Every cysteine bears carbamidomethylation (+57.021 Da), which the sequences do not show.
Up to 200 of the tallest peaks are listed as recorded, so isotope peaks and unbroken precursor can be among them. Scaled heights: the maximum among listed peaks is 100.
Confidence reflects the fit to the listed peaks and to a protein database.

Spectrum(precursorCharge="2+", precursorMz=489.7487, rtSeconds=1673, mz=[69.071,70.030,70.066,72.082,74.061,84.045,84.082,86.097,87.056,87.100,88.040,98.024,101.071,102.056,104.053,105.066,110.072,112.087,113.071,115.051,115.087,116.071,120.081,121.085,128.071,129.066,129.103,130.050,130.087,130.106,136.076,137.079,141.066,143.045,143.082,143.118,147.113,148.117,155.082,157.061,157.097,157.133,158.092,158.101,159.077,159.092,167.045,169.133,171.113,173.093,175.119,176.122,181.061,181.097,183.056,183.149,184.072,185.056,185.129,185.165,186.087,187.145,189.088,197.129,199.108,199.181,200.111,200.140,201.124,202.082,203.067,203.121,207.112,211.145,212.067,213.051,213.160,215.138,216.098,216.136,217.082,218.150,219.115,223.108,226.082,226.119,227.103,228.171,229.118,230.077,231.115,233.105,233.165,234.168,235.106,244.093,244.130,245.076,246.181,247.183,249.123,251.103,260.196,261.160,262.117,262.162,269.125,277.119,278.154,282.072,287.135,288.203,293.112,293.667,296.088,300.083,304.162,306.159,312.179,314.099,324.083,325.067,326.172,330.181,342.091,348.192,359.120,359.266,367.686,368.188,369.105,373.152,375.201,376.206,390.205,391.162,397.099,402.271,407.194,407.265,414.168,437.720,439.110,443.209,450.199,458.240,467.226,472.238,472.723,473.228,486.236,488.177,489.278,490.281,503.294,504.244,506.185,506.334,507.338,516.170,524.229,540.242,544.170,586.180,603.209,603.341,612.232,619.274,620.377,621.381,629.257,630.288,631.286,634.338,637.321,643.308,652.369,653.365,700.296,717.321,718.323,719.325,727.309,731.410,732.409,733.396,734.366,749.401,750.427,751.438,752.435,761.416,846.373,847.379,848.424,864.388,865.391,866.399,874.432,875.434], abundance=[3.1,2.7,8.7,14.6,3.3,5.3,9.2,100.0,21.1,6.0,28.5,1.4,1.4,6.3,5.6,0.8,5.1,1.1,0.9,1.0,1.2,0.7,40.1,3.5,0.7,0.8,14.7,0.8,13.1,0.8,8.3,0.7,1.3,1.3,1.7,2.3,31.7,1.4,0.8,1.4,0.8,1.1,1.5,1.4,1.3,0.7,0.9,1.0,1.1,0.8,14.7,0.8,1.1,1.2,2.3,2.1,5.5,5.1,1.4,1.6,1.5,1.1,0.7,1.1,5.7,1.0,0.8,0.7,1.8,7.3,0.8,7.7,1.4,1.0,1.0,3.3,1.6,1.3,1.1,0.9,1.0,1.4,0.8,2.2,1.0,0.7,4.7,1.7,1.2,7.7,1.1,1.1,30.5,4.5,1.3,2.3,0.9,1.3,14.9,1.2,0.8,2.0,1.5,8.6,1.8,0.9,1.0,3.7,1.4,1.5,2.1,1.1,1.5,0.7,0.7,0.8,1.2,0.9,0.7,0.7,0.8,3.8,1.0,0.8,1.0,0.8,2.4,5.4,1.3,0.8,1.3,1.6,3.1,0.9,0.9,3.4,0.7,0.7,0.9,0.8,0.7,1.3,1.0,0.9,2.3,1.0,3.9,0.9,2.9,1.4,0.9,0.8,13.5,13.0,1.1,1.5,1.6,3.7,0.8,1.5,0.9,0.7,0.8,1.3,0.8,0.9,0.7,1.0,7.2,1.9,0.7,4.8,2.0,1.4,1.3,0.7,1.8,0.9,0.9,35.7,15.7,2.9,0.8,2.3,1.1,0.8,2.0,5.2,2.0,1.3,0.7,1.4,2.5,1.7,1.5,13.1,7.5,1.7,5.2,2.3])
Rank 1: NDENFLVK, 99%
PTMs: none | Elemental formula: C43H67N11O15 | Calculated mass: 977.4818 Da | Precursor mass error: +1.1 ppm | Matched intensity: 55% | Cleavages seen: 6 of 7 | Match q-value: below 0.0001 | Protein: DUF945 family protein (GPY51_03915, A0A6L9JGS7)
Identified fragments: 72.082 imm V; 84.045 imm E-H2O; 84.082 imm K-NH3; 86.097 imm L/I; 87.056 a1; 87.100 imm L/I isotope; 88.040 imm D; 102.056 imm E; 120.081 imm F; 121.085 imm F isotope; 129.103 y1-H2O; 130.087 y1-NH3; 130.106 y1-H2O isotope; 147.113 y1; 148.117 y1 isotope; 185.165 internal LV-CO; 202.082 a2; 212.067 b2-H2O; 213.051 b2-NH3; 213.160 internal LV; 216.098 internal EN-CO; 217.082 internal DE-CO; 226.082 internal EN-H2O; 228.171 y2-H2O; 230.077 b2; 233.165 internal FL-CO; 234.168 internal FL-CO isotope; 244.093 internal EN; 245.076 internal DE; 246.181 y2; 247.183 y2 isotope; 261.160 internal FL; 262.117 internal NF; 262.162 internal FL isotope; 342.091 b3-NH3; 359.120 b3; 359.266 y3; 373.152 internal ENF-H2O; 375.201 internal NFL; 376.206 internal NFL isotope; 391.162 internal ENF; 504.244 internal ENFL; 506.185 internal DENF; 506.334 y4; 507.338 y4 isotope; 603.209 b5-NH3; 620.377 y5; 621.381 y5 isotope; 731.410 y6-H2O; 732.409 y6-H2O isotope

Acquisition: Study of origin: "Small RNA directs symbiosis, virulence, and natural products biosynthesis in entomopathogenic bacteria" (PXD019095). Sample origin: Photorhabdus laumondii. Peptides were generated by digestion with trypsin. The instrument in this experiment was Q Exactive.